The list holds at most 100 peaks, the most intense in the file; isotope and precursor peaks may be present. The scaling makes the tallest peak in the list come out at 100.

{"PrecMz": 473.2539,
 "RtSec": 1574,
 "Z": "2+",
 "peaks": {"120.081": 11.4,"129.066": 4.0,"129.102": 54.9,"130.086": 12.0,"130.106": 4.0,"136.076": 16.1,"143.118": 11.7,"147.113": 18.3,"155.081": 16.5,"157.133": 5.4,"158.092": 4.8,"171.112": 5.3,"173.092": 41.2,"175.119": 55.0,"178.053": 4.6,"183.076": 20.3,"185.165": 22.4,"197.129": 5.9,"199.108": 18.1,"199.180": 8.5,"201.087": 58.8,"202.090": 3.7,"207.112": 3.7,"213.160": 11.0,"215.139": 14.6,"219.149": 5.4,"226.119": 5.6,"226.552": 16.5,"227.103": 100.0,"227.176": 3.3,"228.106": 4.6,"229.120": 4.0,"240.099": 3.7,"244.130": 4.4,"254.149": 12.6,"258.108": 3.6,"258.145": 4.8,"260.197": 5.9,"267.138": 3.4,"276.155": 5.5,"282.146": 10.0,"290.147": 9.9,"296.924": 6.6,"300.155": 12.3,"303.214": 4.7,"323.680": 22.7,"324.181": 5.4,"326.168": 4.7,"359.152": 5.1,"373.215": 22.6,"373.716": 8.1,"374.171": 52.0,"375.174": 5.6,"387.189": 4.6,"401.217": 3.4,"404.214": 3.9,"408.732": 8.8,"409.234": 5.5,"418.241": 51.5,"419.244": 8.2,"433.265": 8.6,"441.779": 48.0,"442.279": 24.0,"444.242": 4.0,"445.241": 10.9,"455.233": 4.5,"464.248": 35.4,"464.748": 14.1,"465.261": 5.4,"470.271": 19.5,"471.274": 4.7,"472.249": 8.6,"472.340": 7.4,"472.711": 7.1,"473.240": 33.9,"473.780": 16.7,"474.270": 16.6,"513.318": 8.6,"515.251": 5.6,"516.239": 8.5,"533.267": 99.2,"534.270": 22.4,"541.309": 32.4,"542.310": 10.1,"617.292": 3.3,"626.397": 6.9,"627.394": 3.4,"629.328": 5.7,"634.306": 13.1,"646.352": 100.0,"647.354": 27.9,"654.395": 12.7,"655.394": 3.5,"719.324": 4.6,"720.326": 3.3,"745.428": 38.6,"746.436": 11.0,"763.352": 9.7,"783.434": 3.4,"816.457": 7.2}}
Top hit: EAVIDKDR
How sure: 99%
Molecular formula: C39H68N12O15 | Precursor error: +0.6 ppm | Intensity explained: 46% | Bonds covered: 7 of 7 | Taxon: Fervidobacterium pennivorans | Observed mass: 944.493 Da
Ion assignments:
| m/z | ion |
|---|---|
| 143.118 | AV-CO internal |
| 158.092 | y1-NH3 |
| 171.112 | AV internal |
| 173.092 | a2 |
| 175.119 | y1 |
| 183.076 | b2-H2O |
| 185.165 | VI-CO internal |
| 201.087 | b2 |
| 202.090 | b2 M+1 |
| 213.160 | VI internal |
| 229.120 | ID internal |
| 244.130 | DK internal |
| 267.138 | y4++ |
| 282.146 | b3-H2O |
| 290.147 | y2 |
| 300.155 | b3 |
| 323.680 | y5++ |
| 324.181 | y5++ M+1 |
| 373.215 | y6++ |
| 373.716 | y6++ M+1 |
| 401.217 | y3-NH3 |
| 408.732 | y7++ |
| 409.234 | y7++ M+1 |
| 418.241 | y3 |
| 419.244 | y3 M+1 |
| 464.248 | precursor-H2O++ |
| 464.748 | precursor-H2O++ M+1 |
| 516.239 | y4-NH3 |
| 533.267 | y4 |
| 534.270 | y4 M+1 |
| 629.328 | y5-NH3 |
| 646.352 | y5 |
| 647.354 | y5 M+1 |
| 816.457 | y7 |

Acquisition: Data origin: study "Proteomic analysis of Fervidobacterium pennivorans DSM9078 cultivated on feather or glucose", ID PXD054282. Sample: Fervidobacterium pennivorans DSM 9078. Digestion protease: trypsin. The measurements were made on Orbitrap Exploris 480.